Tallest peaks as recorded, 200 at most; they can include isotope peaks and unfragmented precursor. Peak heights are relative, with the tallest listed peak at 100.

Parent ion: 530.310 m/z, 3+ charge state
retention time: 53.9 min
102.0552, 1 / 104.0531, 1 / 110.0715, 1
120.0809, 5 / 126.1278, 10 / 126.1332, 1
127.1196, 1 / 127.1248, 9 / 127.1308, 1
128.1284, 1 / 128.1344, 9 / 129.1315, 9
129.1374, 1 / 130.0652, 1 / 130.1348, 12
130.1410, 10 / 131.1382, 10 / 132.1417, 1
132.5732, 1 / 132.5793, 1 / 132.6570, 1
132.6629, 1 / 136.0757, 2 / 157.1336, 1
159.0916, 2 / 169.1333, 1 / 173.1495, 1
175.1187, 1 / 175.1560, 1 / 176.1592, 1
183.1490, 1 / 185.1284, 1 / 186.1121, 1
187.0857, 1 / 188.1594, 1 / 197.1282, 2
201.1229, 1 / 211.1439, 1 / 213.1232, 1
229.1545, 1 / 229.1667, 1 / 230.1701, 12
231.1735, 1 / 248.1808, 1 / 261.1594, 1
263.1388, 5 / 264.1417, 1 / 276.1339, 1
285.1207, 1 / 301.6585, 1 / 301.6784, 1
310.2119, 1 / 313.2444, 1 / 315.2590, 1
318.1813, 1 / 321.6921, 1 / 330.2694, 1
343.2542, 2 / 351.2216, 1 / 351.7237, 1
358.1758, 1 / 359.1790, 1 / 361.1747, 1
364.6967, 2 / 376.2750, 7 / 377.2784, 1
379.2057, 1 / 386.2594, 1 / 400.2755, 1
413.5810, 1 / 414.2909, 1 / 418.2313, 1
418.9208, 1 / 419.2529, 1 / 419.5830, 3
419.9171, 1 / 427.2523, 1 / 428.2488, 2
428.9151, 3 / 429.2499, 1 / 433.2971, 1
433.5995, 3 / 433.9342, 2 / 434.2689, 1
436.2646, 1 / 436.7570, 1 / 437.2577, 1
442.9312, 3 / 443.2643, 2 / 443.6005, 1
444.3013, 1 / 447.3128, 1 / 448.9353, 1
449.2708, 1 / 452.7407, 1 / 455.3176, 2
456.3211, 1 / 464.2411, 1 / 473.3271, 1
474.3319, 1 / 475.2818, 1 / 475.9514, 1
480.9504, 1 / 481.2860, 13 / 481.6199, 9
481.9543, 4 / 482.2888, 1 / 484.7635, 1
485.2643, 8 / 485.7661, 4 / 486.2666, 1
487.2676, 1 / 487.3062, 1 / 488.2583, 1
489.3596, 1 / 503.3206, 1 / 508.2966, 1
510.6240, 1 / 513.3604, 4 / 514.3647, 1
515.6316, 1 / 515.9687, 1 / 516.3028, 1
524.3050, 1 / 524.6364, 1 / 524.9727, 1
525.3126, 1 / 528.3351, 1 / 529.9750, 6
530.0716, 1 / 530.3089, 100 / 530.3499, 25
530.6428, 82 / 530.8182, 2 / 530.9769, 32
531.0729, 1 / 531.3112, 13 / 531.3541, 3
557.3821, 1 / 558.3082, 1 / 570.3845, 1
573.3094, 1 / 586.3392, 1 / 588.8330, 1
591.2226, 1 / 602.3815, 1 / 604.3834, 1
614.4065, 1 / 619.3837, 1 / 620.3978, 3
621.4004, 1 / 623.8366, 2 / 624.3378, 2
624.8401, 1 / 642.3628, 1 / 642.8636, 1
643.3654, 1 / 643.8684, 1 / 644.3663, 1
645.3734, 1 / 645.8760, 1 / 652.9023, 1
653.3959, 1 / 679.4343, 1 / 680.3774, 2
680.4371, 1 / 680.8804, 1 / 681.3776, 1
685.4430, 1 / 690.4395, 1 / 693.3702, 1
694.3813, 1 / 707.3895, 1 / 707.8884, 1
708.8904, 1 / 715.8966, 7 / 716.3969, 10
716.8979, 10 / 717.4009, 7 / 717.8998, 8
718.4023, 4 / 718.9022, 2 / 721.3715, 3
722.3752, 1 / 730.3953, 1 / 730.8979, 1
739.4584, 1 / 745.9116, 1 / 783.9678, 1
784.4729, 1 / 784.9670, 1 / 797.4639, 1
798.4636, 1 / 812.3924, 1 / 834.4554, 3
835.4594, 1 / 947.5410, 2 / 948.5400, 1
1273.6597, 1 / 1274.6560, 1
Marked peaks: no ion series assigned
Plausible peptides: none found

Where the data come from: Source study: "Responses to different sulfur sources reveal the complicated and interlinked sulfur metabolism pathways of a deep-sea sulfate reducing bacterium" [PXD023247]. organism=Oceanidesulfovibrio marinus. Enzyme used for proteolysis: trypsin. How were the spectra acquired? On Q Exactive Plus, using HCD.